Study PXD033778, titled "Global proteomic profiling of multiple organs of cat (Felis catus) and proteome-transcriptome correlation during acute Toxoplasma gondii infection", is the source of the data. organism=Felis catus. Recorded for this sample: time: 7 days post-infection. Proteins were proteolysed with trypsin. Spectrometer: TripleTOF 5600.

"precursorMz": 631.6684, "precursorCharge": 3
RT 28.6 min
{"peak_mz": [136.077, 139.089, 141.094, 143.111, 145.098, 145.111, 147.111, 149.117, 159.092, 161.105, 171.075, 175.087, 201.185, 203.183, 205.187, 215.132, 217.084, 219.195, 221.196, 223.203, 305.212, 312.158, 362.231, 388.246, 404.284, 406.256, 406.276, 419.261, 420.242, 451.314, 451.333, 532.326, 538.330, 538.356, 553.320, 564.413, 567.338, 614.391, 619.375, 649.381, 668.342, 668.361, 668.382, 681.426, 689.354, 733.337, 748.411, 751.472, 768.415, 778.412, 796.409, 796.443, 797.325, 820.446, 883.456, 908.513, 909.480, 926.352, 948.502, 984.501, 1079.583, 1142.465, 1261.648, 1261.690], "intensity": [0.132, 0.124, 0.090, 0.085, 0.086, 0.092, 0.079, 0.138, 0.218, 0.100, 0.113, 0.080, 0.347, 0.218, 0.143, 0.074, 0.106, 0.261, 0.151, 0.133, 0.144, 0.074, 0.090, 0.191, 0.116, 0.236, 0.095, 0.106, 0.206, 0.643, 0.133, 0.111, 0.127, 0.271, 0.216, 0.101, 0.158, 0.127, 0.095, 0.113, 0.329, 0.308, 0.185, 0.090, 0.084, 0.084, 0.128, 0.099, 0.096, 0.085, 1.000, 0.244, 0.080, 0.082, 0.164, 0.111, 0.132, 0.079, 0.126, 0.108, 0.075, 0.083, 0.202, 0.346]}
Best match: [+304.2054]-TFDQLTSEESK[+304.2054] (prob. 99%)
Mods: an iTRAQ 8-plex tag on the N-terminus and an iTRAQ 8-plex tag on K11
Calculated mass: 1891.9988 Da
Share of listed intensity explained: 37%
Backbone bonds with an ion: 9 of 10
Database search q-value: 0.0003
From protein: EF-hand domain-containing protein (RCN1, A0ABI7XJI8)
Protein positions: 71-81
Taxon: Felis catus
Observed mass: 1891.983 Da
Peaks accounted for: 451.314 y1; 538.356 y2; 796.443 y4; 883.456 y5; 984.501 y6; 406.256 b1; 553.320 b2; 668.361 b3; 796.409 b4; 909.480 b5; 649.381 y3-H2O; 778.412 b4-H2O; 1079.583 b7-H2O; 768.415 a4; 305.212 cleaved tag